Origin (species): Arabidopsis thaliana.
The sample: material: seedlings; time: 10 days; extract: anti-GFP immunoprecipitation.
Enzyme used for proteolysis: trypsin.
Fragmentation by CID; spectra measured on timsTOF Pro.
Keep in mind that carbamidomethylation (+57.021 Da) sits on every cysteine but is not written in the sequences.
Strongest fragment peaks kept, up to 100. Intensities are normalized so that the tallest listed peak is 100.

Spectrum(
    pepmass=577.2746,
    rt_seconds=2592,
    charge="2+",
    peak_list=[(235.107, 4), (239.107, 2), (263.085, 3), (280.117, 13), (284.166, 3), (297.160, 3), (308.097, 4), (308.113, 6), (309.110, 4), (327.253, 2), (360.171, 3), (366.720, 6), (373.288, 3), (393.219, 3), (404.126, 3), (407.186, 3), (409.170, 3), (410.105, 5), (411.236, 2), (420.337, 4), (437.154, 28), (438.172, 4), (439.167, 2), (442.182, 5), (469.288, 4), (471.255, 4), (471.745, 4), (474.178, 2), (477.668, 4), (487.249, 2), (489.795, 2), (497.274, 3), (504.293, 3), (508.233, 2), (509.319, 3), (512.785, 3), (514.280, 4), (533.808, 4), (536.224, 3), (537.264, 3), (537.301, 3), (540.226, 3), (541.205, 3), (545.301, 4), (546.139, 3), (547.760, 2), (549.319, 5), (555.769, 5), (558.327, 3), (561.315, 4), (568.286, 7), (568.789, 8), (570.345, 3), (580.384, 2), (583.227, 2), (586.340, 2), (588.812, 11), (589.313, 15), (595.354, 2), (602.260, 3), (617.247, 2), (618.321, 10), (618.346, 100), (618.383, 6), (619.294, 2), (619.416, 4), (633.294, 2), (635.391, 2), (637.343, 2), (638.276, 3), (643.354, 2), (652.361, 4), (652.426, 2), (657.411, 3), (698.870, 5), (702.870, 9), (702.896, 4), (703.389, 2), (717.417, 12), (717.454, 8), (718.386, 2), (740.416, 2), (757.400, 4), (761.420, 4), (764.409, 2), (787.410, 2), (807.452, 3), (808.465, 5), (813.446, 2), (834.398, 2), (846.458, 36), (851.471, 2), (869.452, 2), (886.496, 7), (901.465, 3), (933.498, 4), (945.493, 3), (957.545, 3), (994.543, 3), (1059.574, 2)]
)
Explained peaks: y6 618.346 | y7 +V 717.417 | y8 +E 846.458 | b2 +CF 308.113 | b3 +E 437.154 | b4 +V 536.224 | a2 280.117 | a4 508.233
Candidate peptides:
  CFEVPFAAGR (prob. 90%)
Mods: only the fixed ones
Molecular formula: C52H76N14O14S
Mass error: -3.4 ppm
Backbone bonds with an ion: 3 of 9
Neutral mass: 1152.535 Da
Order not shown by the fragments: C1-F2, P5-R10